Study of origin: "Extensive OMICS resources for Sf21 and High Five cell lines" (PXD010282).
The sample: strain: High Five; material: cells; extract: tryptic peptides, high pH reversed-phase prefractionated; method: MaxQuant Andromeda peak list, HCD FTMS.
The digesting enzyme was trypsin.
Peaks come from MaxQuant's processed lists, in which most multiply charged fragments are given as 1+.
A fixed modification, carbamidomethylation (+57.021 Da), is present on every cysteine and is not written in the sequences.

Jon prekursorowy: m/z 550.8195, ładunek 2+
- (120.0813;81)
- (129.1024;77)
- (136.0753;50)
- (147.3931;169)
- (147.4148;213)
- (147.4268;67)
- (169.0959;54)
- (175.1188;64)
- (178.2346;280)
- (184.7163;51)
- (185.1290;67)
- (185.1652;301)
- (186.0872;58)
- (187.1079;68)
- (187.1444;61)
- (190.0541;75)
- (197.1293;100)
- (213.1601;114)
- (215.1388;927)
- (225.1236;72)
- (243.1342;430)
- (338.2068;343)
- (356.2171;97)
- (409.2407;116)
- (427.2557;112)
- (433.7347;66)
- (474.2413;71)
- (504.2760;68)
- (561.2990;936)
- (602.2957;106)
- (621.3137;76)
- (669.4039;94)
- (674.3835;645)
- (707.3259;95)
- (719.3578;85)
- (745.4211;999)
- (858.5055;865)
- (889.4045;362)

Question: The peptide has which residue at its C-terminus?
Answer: Lysine, symbol K.

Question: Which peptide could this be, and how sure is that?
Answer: EIIAIGQTQK (confidence 99%)

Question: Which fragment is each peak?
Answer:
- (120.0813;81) ?
- (129.1024;77) y1-H2O
- (136.0753;50) ?
- (147.3931;169) ?
- (147.4148;213) ?
- (147.4268;67) ?
- (169.0959;54) ?
- (175.1188;64) ?
- (178.2346;280) ?
- (184.7163;51) ?
- (185.1290;67) internal-IA
- (185.1652;301) ?
- (186.0872;58) internal-GQ
- (187.1079;68) ?
- (187.1444;61) ?
- (190.0541;75) ?
- (197.1293;100) ?
- (213.1601;114) ?
- (215.1388;927) a2
- (225.1236;72) b2-H2O
- (243.1342;430) b2
- (338.2068;343) b3-H2O
- (356.2171;97) b3
- (409.2407;116) b4-H2O
- (427.2557;112) b4
- (433.7347;66) ?
- (474.2413;71) ?
- (504.2760;68) y4
- (561.2990;936) y5
- (602.2957;106) ?
- (621.3137;76) ?
- (669.4039;94) ?
- (674.3835;645) y6
- (707.3259;95) ?
- (719.3578;85) ?
- (745.4211;999) y7
- (858.5055;865) y8
- (889.4045;362) ?

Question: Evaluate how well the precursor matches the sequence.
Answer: The error is +0.7 ppm relative to the theoretical m/z of 550.8191.